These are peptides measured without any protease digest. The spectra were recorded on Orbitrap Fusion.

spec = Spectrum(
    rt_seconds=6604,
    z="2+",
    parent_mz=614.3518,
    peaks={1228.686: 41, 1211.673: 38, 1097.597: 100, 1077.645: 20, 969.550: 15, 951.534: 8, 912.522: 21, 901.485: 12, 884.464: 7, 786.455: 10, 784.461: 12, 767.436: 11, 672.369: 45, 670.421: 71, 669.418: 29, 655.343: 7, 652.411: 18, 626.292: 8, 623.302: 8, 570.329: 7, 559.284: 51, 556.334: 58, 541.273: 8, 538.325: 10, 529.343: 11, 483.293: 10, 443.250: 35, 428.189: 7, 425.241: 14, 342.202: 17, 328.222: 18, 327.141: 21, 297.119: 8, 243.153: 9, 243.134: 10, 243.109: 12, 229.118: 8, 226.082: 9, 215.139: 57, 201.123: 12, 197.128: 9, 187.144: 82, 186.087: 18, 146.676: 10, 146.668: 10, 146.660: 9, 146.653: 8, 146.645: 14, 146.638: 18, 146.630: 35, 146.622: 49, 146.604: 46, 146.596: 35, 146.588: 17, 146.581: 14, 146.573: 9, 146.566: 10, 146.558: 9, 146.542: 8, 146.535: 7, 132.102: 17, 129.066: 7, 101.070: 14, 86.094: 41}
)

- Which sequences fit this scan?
  1. TLLDILNQGQL (confidence 0.99)

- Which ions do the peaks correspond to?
  132.102 is y1, 559.284 is y5, 672.369 is y6, 215.139 is b2, 328.222 is b3, 443.250 is b4, 556.334 is b5, 669.418 is b6, 243.134 is y2-17, 655.343 is y6-17, 197.128 is b2-18, 425.241 is b4-18, 538.325 is b5-18, 187.144 is a2, 342.202 is internal-LLD, 428.189 is internal-NQGQ, 86.094 is imm. L/I, 101.070 is imm. Q

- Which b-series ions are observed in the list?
  b2, b3, b4, b5 and b6.

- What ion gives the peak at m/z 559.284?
  The peak at m/z 559.284 is y5: the last 5 residues (NQGQL), charge 1+.

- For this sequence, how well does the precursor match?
  m/z calculated: 614.3508. Resulting error: +1.6 ppm.